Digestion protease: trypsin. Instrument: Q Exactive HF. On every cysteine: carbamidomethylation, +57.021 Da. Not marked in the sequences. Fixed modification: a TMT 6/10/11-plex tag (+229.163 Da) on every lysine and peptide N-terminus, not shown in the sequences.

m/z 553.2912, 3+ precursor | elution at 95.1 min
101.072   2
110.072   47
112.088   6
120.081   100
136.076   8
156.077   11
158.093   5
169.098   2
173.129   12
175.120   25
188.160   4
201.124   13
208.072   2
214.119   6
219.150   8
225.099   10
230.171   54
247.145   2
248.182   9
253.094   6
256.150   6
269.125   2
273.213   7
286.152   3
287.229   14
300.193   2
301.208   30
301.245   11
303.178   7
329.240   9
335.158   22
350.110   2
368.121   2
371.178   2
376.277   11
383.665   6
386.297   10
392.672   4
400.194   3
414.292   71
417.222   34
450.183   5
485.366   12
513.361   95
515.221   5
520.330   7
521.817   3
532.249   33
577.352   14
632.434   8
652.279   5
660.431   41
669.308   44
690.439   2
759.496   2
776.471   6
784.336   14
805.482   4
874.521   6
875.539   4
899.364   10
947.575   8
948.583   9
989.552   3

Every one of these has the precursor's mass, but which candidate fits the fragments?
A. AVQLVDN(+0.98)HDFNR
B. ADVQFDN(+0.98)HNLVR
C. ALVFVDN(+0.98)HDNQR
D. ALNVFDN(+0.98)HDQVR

Result: C, ALVFVDN(+0.98)HDNQR. How many b and y ions match? 2 for A, 2 for B, 17 for C and 3 for D.

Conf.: 99%
Fragment annotation:
  101.072 Imm-Q
  110.072 Imm-H
  112.088 Imm-R-NH3
  120.081 Imm-F
  158.093 y1-NH3+
  175.120 y1+
  219.150 internal-VF-CO
  225.099 internal-N(+0.98)H-CO
  230.171 cleaved tag
  247.145 internal-VF
  253.094 internal-N(+0.98)H
  273.213 a1+
  286.152 y2-NH3+
  301.208 b1+
  303.178 y2+
  335.158 y5++
  368.121 internal-DN(+0.98)H
  383.665 y6-H2O++
  386.297 a2+
  392.672 y6++
  400.194 y3-NH3+
  414.292 b2+
  417.222 y3+
  450.183 y7++
  485.366 a3+
  513.361 b3+
  515.221 y4-NH3+
  532.249 y4+
  632.434 a4+
  652.279 y5-NH3+
  660.431 b4+
  669.308 y5+
  759.496 b5+
  784.336 y6+
  874.521 b6+
  899.364 y7+
  989.552 b7+